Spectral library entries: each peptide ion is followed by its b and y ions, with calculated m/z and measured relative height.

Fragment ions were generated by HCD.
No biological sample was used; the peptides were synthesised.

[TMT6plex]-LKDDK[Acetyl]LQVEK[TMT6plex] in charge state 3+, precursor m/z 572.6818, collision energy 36
```
351.205 1 (b4^2);
366.726 1 (y4^2);
376.276 59 (y1);
423.268 1 (y5^2);
436.258 25 (b5^2);
471.349 14 (b2);
492.800 6 (b6^2);
505.318 100 (y2);
556.829 3 (b7^2);
586.376 16 (b3);
604.387 78 (y3);
606.363 4 (b8^2);
701.403 35 (b4);
732.445 45 (y4);
845.529 11 (y5);
871.509 27 (b5);
984.593 11 (b6)
```

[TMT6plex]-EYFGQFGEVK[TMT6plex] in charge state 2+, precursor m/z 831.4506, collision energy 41
```
359.213 100 (b1);
376.276 50 (y1);
475.344 24 (y2);
522.276 49 (b2);
604.387 6 (y3);
661.408 20 (y4);
669.345 22 (b3);
726.366 22 (b4);
808.477 14 (y5);
854.425 25 (b5);
936.535 2 (y6);
993.557 8 (y7);
1001.493 6 (b6);
1058.514 10 (b7);
1140.625 3 (y8);
1187.557 8 (b8)
```

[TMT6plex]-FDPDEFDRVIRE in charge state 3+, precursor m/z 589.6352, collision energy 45
```
148.060 3 (y1);
304.162 8 (y2);
336.711 18 (y5^2);
377.239 18 (b1);
417.246 9 (y3);
467.759 32 (y7^2);
492.266 100 (b2);
516.314 11 (y4);
532.280 17 (y8^2);
626.296 5 (b8^2);
638.320 17 (y10^2);
672.415 2 (y5);
704.345 25 (b4);
732.372 2 (b10^2);
833.388 7 (b5);
1095.483 1 (b7)
```

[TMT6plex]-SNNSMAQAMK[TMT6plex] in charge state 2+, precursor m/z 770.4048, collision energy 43
```
317.202 56 (b1);
376.276 100 (y1);
431.245 42 (b2);
507.316 50 (y2);
545.288 47 (b3);
578.353 42 (y3);
632.320 66 (b4);
706.412 18 (y4);
763.361 48 (b5);
777.449 21 (y5);
834.398 35 (b6);
908.490 7 (y6);
962.456 31 (b7);
995.522 5 (y7);
1033.493 14 (b8);
1109.564 3 (y8);
1164.534 4 (b9);
1223.607 2 (y9)
```

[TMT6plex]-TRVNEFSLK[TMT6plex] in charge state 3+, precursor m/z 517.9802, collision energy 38
```
244.163 24 (b2^2);
245.184 3 (y2^2);
293.697 3 (b3^2);
331.218 5 (b1);
350.719 14 (b4^2);
362.234 1 (y4^2);
376.276 100 (y1);
415.240 51 (b5^2);
487.319 3 (b2);
488.774 18 (b6^2);
489.360 55 (y2);
532.290 27 (b7^2);
576.392 83 (y3);
586.387 3 (b3);
588.832 10 (b8^2);
611.361 2 (y8^2);
700.430 9 (b4);
723.460 28 (y4);
829.473 5 (b5);
852.503 4 (y5);
966.546 3 (y6);
976.541 3 (b6);
1063.573 5 (b7);
1065.614 2 (y7);
1176.657 4 (b8)
```

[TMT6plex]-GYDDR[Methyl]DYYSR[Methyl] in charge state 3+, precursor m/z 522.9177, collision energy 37
```
189.135 18 (y1);
276.167 5 (y2);
287.192 4 (b1);
425.716 2 (b5^2);
439.230 10 (y3);
444.222 35 (y6^2);
450.255 6 (b2);
483.230 13 (b6^2);
501.736 100 (y7^2);
559.249 2 (y8^2);
564.762 4 (b7^2);
565.282 63 (b3);
602.293 16 (y4);
640.781 1 (y9^2);
646.293 4 (b8^2);
680.309 15 (b4);
689.809 6 (b9^2);
717.320 16 (y5)
```

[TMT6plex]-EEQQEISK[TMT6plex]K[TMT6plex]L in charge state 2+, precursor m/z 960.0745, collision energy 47
```
359.213 100 (b1);
488.255 79 (b2);
489.360 29 (y2);
616.314 56 (b3);
744.373 54 (b4);
846.618 8 (y3);
873.415 65 (b5);
933.650 23 (y4);
986.499 14 (b6);
1046.734 8 (y5);
1073.531 6 (b7)
```

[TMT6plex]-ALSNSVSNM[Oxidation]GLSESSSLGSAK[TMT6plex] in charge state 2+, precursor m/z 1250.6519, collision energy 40
```
301.207 100 (b1);
376.276 84 (y1);
414.291 60 (b2);
447.313 41 (y2);
501.323 40 (b3);
534.345 30 (y3);
591.366 61 (y4);
615.366 41 (b4);
702.398 72 (b5);
704.450 27 (y5);
791.482 29 (y6);
801.467 35 (b6);
878.514 18 (y7);
888.499 22 (b7);
965.547 25 (y8);
1002.542 26 (b8);
1094.589 11 (y9);
1181.621 21 (y10);
1294.705 5 (y11);
1351.727 11 (y12)
```